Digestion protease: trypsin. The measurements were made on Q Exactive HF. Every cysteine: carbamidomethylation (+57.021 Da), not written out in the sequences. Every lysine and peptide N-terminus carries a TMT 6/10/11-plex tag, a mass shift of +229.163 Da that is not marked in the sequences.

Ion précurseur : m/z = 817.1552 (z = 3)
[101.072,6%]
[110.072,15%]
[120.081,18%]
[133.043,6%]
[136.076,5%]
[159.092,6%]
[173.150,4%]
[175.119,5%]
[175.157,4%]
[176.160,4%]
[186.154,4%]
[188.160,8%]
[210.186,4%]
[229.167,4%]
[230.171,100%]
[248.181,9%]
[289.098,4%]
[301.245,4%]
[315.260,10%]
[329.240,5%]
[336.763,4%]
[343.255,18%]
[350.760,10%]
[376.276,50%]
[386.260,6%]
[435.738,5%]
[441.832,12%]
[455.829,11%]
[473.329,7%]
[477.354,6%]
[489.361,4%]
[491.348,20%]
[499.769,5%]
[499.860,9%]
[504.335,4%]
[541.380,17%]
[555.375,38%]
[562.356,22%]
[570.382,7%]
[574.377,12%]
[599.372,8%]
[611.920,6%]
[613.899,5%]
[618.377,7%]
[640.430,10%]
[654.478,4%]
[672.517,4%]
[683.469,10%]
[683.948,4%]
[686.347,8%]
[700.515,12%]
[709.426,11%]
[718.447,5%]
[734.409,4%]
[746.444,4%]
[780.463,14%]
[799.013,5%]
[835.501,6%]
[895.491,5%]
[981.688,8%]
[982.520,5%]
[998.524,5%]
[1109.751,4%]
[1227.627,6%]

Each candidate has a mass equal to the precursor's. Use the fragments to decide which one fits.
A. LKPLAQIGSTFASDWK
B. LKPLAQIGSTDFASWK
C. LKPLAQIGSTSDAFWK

C fits best.

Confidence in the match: very strong, 99%
Assigned peaks:
376.28  y1 +K
562.36  y2 +W
709.43  y3 +F
780.46  y4 +A
895.49  y5 +D
982.52  y6 +S
1227.63  y9 +GST
343.26  b1 +L
700.52  b2 +K
350.76  b2(2+)
455.83  b4(2+) +PL
981.69  b5 +A
491.35  b5(2+)
1109.75  b6 +Q
555.38  b6(2+)
611.92  b7(2+) +I
640.43  b8(2+) +G
683.95  b9(2+) +S
835.50  b12(2+) +TSD
315.26  a1
672.52  a2
101.07  immonium Q
120.08  immonium F
159.09  immonium W
230.17  whole tag